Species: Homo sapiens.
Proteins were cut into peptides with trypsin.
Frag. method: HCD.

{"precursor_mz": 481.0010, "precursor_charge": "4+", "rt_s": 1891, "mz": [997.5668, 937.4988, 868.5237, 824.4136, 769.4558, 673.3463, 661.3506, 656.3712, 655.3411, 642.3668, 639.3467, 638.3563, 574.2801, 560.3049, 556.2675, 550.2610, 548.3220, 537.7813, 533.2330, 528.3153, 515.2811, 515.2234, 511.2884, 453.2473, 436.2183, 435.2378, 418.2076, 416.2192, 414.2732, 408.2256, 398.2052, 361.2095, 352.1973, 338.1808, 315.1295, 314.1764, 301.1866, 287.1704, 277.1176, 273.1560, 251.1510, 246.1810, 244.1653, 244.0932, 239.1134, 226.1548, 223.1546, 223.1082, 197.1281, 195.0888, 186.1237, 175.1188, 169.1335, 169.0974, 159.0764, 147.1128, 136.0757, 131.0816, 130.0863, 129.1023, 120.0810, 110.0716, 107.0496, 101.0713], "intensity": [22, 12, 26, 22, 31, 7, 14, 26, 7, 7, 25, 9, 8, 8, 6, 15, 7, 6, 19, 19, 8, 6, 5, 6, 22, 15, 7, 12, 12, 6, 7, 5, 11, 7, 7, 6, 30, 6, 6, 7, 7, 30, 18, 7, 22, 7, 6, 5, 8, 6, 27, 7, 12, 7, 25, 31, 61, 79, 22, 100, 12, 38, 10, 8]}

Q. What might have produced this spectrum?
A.
- KGSYNPVTHIYTAQDVK, probability 99%

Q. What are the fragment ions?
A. 129.1023 -> y1-H2O | 136.0757 -> imm Y | 110.0716 -> imm H | 147.1128 -> y1 | 246.1810 -> y2 | 186.1237 -> b2 | 436.2183 -> b4 | 824.4136 -> y7 | 130.0863 -> y1-NH3 | 533.2330 -> b5-NH3 | 435.2378 -> internal-PVTH | 550.2610 -> b5 | 661.3506 -> y6 | 937.4988 -> y8 | 352.1973 -> internal-THI | 101.0713 -> imm Q | 560.3049 -> y5 | 548.3220 -> internal-PVTHI | 169.0974 -> b2-NH3 | 418.2076 -> b4-H2O | 338.1808 -> internal-VTH | 315.1295 -> internal-AQD | 273.1560 -> b3 | 408.2256 -> a4 | 537.7813 -> y9(2+) | 361.2095 -> y3

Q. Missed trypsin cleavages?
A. 1 in total, after K1.

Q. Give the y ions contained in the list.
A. y1, y2, y3, y5, y6, y7, y8 and y9.

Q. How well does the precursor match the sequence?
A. From the calculated m/z, 481.0008, an error of +0.4 ppm follows.